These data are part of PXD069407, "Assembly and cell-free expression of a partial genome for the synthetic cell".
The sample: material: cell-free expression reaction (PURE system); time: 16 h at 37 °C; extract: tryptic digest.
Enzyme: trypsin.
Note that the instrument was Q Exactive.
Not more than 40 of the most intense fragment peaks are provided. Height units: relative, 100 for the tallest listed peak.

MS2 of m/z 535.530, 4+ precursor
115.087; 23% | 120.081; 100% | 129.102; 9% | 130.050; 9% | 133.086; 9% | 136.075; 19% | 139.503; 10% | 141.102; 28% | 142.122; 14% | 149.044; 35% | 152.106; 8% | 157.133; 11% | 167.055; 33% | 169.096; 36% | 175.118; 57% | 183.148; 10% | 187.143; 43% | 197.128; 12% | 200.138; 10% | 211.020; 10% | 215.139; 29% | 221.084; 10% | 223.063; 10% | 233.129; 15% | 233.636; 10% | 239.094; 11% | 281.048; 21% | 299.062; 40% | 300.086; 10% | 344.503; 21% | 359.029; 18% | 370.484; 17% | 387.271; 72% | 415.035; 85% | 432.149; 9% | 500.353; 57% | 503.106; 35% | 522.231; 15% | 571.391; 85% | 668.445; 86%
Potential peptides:
1. LTIC(+305.07)TPYFNLPAILVR (long shot)
Measured neutral mass: 2138.091 Da
Assigned peaks:
115.087; 23% ? | 120.081; 100% F immonium | 129.102; 9% ? | 130.050; 9% ? | 133.086; 9% ? | 136.075; 19% Y immonium | 139.503; 10% ? | 141.102; 28% int PA-CO | 142.122; 14% ? | 149.044; 35% ? | 152.106; 8% ? | 157.133; 11% ? | 167.055; 33% ? | 169.096; 36% int PA | 175.118; 57% y(1) | 183.148; 10% ? | 187.143; 43% a(2) | 197.128; 12% b(2)-H2O | 200.138; 10% ? | 211.020; 10% ? | 215.139; 29% b(2) | 221.084; 10% ? | 223.063; 10% ? | 233.129; 15% ? | 233.636; 10% ? | 239.094; 11% ? | 281.048; 21% ? | 299.062; 40% ? | 300.086; 10% ? | 344.503; 21% ? | 359.029; 18% ? | 370.484; 17% ? | 387.271; 72% y(3) | 415.035; 85% ? | 432.149; 9% ? | 500.353; 57% y(4) | 503.106; 35% ? | 522.231; 15% int PYFN | 571.391; 85% y(5) | 668.445; 86% y(6)